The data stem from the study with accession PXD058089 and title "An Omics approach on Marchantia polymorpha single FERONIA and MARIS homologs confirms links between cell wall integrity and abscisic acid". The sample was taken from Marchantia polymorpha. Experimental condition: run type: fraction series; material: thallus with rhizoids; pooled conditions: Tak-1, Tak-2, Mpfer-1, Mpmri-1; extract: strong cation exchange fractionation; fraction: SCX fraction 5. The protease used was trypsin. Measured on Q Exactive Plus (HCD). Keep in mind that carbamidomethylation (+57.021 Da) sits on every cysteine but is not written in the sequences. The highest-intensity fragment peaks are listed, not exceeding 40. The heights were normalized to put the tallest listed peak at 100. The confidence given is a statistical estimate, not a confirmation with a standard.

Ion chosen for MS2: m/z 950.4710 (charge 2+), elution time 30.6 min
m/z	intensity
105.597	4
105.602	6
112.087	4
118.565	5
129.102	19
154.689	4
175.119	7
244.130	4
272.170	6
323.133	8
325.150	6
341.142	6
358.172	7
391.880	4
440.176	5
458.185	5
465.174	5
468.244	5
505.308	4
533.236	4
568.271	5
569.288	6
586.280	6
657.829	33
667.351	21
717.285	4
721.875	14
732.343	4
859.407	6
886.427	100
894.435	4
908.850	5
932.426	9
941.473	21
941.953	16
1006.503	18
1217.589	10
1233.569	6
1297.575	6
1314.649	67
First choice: EVNDKPPNPNQPPSNPR (0.90)
Mods: none
Elemental formula: C80H126N26O28
Calculated mass: 1898.9235 Da
Cleavages seen: 7 of 16
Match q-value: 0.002
Measured neutral mass: 1898.927 Da
Interpreted peaks:
175.119,y1
272.170,y2
667.351,y6
1006.503,y9
1217.589,y11
1314.649,y12
657.829,y12++
721.875,y13++
458.185,b4
586.280,b5
894.435,b8
1233.569,b11
325.150,b3-H2O
440.176,b4-H2O
568.271,b5-H2O
941.953,precursor-NH3++
244.130,internal-DK
358.172,internal-NDK
112.087,imm(R-NH3)